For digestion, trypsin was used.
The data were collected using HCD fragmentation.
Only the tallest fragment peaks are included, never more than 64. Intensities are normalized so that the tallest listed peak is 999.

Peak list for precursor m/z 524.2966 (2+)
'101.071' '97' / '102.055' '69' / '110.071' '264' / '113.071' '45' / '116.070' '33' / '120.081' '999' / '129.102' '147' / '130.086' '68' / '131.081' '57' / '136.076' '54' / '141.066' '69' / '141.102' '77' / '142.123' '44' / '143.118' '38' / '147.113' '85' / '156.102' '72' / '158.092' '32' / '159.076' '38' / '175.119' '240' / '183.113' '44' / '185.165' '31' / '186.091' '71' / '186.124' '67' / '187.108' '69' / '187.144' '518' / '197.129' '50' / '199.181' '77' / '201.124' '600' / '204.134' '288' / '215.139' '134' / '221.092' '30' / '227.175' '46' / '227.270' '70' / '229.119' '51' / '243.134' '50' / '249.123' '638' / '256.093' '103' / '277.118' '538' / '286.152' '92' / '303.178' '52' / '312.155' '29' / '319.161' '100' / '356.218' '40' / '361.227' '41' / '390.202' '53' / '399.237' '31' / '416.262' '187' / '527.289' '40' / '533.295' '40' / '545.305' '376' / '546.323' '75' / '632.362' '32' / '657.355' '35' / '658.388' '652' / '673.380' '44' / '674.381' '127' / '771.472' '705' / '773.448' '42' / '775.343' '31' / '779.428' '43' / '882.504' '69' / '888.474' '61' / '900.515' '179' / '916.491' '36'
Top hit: FEIIEIQR - 99%
Modifications: none
Chemical formula: C48H78N12O14
Calculated monoisotopic mass: 1046.5760 Da
Matched intensity: 59%
Backbone bonds with an ion: 7 of 7
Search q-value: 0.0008
Measured neutral mass: 1046.579 Da
Cleavage: one end was not made by the enzyme
Fragment ions:
* 101.07 = imm Q
* 102.06 = imm E
* 120.08 = imm F
* 158.09 = y1-NH3
* 175.12 = y1
* 199.18 = II-CO internal
* 215.14 = EI-CO internal
* 227.18 = II internal
* 243.13 = EI internal
* 249.12 = a2
* 277.12 = b2
* 286.15 = y2-NH3
* 303.18 = y2
* 356.22 = EII internal
* 390.20 = b3
* 399.24 = y3-NH3
* 416.26 = y3
* 527.29 = y4-H2O
* 545.31 = y4
* 658.39 = y5
* 771.47 = y6
* 882.50 = y7-H2O
* 900.52 = y7